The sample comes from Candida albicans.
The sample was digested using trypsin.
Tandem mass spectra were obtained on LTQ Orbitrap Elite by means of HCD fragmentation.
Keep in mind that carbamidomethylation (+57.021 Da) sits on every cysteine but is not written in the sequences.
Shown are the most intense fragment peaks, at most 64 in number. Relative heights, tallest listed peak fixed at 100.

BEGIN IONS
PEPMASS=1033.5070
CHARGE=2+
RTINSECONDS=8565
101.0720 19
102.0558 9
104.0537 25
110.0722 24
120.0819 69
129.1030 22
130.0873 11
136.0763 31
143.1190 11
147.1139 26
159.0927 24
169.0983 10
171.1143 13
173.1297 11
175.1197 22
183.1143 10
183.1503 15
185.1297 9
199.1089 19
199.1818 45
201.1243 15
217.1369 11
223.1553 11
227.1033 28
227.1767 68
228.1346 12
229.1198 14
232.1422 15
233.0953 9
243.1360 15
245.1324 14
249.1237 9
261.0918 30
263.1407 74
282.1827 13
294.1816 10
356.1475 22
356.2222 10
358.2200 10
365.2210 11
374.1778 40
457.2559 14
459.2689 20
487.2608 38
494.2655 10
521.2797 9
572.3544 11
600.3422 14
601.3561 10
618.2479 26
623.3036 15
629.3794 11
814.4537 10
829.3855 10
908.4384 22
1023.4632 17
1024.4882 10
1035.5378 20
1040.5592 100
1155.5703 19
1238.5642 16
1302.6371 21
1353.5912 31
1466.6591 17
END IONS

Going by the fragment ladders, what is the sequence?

The precursor ion (m/z 1033.5070, charge 2+) has a neutral mass of 2064.999 Da.

y fragments, read from the C-terminus, starting with one water and one proton (19.018):
y1 147.1139: +128.0961 = K
y2 294.1816: +147.0677 = F
y3 365.2210: +71.0394 = A
y4 494.2655: +129.0445 = E
y5 623.3036: +129.0381 = E
y ion 908.4384: +285.1348 = a mass that would fit E + R, or V + W
y ion 1023.4632: +115.0248 = maybe D
y ion 1238.5642: +215.1010 = a mass that would fit N + T, or Q + S
y ion 1353.5912: +115.0270 = D
y ion 1466.6591: +113.0679 = L/I
Spacing between the final y ion and MH+: 599.35 = an unread stretch

Reading the b ions from the N-terminus, with a proton (1.007) as the start:
b2 227.1767: +226.1694 = maybe L/I + L/I
b3 358.2200: +131.0433 = M
b4 487.2608: +129.0408 = E
b5 600.3422: +113.0814 = L/I

Partial sequence: {226.1694}MELLD{215.1010}{115.0248}{285.1348}EEAFK. L = Leu or Ile.

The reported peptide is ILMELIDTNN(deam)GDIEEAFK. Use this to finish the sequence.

226.1694: IL, 226.168 by calculation
215.1010: TN, 215.091 by calculation
115.0248: N(deam), 115.027 by calculation
285.1348: GDI, 285.132 by calculation
The whole peptide comes to 2064.993 Da, against 2064.999 measured.

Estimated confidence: secure
Fragment ions:
- 102.06: imm E
- 104.05: imm M
- 120.08: imm F
- 129.10: y1-H2O
- 130.09: y1-NH3
- 147.11: y1
- 199.18: a2
- 227.18: b2
- 294.18: y2
- 356.22: internal ELI
- 358.22: b3
- 365.22: y3
- 374.18: internal LME
- 459.27: a4
- 487.26: b4
- 494.27: y4
- 572.35: a5
- 600.34: b5
- 623.30: y5
- 908.44: y8
- 1023.46: y9
- 1024.49: parent-H2O++
- 1238.56: y11
- 1353.59: y12
- 1466.66: y13